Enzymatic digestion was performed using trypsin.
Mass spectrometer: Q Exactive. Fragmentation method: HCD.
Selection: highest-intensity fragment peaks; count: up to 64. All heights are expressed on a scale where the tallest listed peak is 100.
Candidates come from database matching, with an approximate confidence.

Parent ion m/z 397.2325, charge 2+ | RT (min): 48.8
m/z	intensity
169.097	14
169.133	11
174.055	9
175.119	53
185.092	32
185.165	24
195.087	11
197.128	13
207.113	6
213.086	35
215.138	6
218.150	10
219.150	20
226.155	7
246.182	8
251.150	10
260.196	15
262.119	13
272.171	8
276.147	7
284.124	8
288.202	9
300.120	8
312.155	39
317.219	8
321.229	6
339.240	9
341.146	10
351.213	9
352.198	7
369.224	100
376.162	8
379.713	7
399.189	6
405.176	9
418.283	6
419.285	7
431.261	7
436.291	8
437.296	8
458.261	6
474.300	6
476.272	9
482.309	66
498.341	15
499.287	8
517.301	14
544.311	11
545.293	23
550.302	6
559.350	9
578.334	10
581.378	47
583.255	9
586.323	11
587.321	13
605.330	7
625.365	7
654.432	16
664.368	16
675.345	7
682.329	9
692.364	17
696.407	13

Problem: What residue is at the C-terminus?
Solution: The residue is arginine (R).

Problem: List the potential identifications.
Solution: DPVIPPR [95%]

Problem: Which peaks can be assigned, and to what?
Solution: 175.119 y1+ | 272.171 y2+ | 369.224 y3+ | 482.309 y4+ | 581.378 y5+ | 213.086 b2+ | 312.155 b3+ | 351.213 y3-H2O+ | 352.198 y3-NH3+ | 185.092 a2+ | 169.133 internal PV-CO | 197.128 internal PV

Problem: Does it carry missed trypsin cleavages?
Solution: None present.

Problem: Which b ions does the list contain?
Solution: b2 and b3.